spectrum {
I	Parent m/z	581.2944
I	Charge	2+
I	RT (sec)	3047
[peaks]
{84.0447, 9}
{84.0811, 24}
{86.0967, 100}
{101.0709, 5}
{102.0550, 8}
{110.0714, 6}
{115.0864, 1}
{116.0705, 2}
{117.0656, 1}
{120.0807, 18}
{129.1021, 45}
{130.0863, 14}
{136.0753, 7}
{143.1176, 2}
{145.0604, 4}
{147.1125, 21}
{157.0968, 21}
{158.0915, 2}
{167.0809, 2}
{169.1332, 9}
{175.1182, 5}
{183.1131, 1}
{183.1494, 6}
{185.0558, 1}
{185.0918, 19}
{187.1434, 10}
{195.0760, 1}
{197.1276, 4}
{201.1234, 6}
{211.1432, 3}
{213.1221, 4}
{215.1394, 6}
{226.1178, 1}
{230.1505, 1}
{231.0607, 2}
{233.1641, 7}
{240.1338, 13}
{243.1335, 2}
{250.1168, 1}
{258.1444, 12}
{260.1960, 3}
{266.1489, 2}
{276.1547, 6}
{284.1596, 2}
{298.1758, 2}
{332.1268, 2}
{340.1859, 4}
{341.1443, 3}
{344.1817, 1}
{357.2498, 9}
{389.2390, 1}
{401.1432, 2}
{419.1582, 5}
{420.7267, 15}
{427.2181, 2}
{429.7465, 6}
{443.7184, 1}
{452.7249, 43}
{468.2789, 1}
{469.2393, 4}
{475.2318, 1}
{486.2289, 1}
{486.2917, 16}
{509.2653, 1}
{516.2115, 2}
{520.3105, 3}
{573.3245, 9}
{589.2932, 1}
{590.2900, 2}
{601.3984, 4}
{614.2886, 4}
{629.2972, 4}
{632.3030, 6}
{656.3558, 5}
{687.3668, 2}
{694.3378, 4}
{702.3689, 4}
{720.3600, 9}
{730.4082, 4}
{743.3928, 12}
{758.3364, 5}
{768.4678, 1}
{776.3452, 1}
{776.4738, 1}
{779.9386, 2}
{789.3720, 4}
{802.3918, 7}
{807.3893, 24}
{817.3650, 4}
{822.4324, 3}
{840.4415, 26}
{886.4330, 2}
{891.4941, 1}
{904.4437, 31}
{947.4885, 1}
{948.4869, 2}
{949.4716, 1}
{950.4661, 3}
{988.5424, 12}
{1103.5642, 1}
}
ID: SGLPSM[+15.9949]SPLEK - 99%
Modified residues: oxidation on M6; Matched intensity: 72%; Bond coverage: 9 of 10; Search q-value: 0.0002; Precursor neutral mass: 1160.574 Da
Assignments: 84.0447 -> E-H2O immonium, 84.0811 -> K-NH3 immonium, 86.0967 -> L/I immonium, 102.0550 -> E immonium, 117.0656 -> a2, 129.1021 -> y1-H2O, 130.0863 -> y1-NH3, 145.0604 -> b2, 147.1125 -> y1, 157.0968 -> internal PS-CO, 167.0809 -> internal PS-H2O, 183.1494 -> internal LP-CO, 185.0918 -> internal PS, 211.1432 -> internal LP, 215.1394 -> internal LE-CO, 230.1505 -> a3, 240.1338 -> b3-H2O, 243.1335 -> internal LE, 258.1444 -> b3, 276.1547 -> y2, 298.1758 -> internal LPS, 332.1268 -> internal PSM[+15.9949], 340.1859 -> internal PLE, 389.2390 -> y3, 419.1582 -> internal PSM[+15.9949]S, 420.7267 -> y8-CH4SO++, 427.2181 -> internal SPLE, 443.7184 -> y8-H2O++, 452.7249 -> y8++, 468.2789 -> y4-H2O, 486.2917 -> y4, 509.2653 -> y9++, 516.2115 -> internal PSM[+15.9949]SP, 573.3245 -> y5, 629.2972 -> internal PSM[+15.9949]SPL, 656.3558 -> y6-CH4SO, 720.3600 -> y6, 743.3928 -> y7-CH4SO, 789.3720 -> y7-H2O, 807.3893 -> y7, 822.4324 -> b9-CH4SO, 840.4415 -> y8-CH4SO, 886.4330 -> b9, 904.4437 -> y8

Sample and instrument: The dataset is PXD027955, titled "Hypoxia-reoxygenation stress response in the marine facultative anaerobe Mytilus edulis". The sample comes from Mytilus edulis. Sample conditions: material: digestive gland mitochondria; extract: phosphoprotein enrichment; treatment: hypoxia-reoxygenation (10 min anoxia, 15 min reoxygenation). Enzymatic digestion was performed using trypsin. Data acquired on Q Exactive.